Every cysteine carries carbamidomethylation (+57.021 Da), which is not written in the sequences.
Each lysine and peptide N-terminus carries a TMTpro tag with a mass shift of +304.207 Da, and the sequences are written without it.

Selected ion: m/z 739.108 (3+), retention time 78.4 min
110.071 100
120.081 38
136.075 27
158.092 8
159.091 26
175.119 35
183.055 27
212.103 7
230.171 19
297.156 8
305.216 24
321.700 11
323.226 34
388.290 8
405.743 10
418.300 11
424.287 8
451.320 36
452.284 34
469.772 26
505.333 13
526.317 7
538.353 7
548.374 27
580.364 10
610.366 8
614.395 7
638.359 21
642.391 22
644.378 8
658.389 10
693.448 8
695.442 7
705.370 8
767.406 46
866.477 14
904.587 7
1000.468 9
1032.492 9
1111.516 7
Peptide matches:
1. SLHPAQIFNPLLEK, probability 99%
PTMs: only the fixed ones | Molecular formula: C91[13C]14H169N21[15N]4O26 | Theoretical neutral mass: 2214.3022 Da | Share of listed intensity explained: 43% | Bonds covered: 8 of 13 | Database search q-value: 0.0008 | Source protein: Protein sel-1 homolog 3 (SEL1L3, Q68CR1) | Protein positions: 425-438 | Species: Homo sapiens | Measured neutral mass: 2214.302 Da | Order not shown by the fragments: S1-L2, P4-A5, F8-L11
Annotated peaks:
* 110.071 = imm H
* 120.081 = imm F
* 297.156 = int. PAQ
* 305.216 = whole tag
* 321.700 = b3++
* 405.743 = b5++
* 451.320 = y1
* 469.772 = b6++
* 505.333 = b2
* 526.317 = b7++
* 580.364 = y2
* 614.395 = a3
* 642.391 = b3
* 693.448 = y3

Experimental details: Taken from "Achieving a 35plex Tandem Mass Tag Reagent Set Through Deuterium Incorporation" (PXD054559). Sample origin: Homo sapiens. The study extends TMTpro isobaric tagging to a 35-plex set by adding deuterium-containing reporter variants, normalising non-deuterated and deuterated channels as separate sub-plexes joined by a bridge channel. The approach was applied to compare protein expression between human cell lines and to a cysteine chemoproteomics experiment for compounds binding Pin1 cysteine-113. Enzymatic digestion was performed using trypsin. Fragmentation was done with HCD.